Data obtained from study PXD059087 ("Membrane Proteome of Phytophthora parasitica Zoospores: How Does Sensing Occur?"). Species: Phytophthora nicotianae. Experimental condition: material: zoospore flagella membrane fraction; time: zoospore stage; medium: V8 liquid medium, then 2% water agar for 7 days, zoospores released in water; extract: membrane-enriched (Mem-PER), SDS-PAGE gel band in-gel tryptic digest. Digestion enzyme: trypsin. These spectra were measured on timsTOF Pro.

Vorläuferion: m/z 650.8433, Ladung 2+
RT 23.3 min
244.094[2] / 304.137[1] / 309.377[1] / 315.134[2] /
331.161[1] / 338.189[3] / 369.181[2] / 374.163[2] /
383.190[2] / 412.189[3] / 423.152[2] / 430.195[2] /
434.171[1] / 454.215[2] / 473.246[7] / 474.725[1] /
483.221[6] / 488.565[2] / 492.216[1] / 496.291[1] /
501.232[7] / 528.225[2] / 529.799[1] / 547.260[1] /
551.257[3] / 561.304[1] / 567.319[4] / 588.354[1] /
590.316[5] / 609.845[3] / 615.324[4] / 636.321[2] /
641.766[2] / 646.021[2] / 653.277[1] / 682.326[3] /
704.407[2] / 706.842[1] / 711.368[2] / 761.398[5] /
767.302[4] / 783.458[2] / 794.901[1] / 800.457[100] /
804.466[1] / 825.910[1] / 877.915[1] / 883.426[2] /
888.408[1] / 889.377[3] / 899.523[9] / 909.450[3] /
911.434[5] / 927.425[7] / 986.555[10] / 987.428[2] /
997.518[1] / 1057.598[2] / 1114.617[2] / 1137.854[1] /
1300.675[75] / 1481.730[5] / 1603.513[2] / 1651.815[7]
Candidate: AN(+0.98)GASVPIGIDASK
Reliability: confident
Chemical formula: C55H93N15O21; Calculated mass: 1299.6670 Da; Intensity explained: 67%; Cleavages seen: 7 of 13
What each peak is: 244.094 [b3], 315.134 [b4], 483.221 [b6-H2O], 501.232 [b6], 567.319 [PIGIDA internal], 590.316 [y6], 615.324 [y13(2+)], 711.368 [b8], 800.457 [y8], 899.523 [y9], 986.555 [y10], 1057.598 [y11], 1114.617 [y12], 1300.675 [precursor]